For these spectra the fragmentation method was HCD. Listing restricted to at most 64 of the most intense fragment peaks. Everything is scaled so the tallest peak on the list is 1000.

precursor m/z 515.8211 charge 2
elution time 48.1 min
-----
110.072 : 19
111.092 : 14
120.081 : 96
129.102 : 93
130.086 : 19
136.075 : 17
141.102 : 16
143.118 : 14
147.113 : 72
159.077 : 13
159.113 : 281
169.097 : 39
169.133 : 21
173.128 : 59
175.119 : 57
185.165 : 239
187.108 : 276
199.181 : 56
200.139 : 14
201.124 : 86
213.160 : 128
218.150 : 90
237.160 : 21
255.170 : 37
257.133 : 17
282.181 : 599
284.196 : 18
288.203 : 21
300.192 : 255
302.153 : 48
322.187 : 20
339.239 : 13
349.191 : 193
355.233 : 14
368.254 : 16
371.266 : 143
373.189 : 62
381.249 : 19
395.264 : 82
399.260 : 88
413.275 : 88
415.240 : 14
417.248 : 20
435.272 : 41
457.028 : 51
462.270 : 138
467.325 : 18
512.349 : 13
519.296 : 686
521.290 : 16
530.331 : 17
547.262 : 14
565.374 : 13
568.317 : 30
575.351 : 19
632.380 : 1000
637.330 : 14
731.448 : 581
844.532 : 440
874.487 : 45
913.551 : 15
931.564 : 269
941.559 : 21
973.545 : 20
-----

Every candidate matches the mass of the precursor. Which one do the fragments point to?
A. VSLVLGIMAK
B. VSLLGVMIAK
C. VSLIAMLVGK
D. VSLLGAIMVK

Answer: A
The b and y ions that match come to 13 for A, 9 for B, 7 for C and 7 for D.

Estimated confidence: almost certain, 99%
Explained peaks: 129.102 [y1-H2O]; 130.086 [y1-NH3]; 147.113 [y1]; 159.113 [a2]; 169.097 [b2-H2O]; 185.165 [internal-LV-CO]; 187.108 [b2]; 200.139 [y2-H2O]; 201.124 [y2-NH3]; 213.160 [internal-LV]; 218.150 [y2]; 282.181 [b3-H2O]; 284.196 [internal-LGI]; 300.192 [b3]; 302.153 [internal-GIM]; 349.191 [y3]; 371.266 [a4]; 373.189 [internal-GIMA]; 381.249 [b4-H2O]; 399.260 [b4]; 413.275 [internal-SLVL]; 415.240 [internal-LGIM]; 462.270 [y4]; 512.349 [b5]; 519.296 [y5]; 632.380 [y6]; 731.448 [y7]; 844.532 [y8]; 913.551 [y9-H2O]; 931.564 [y9]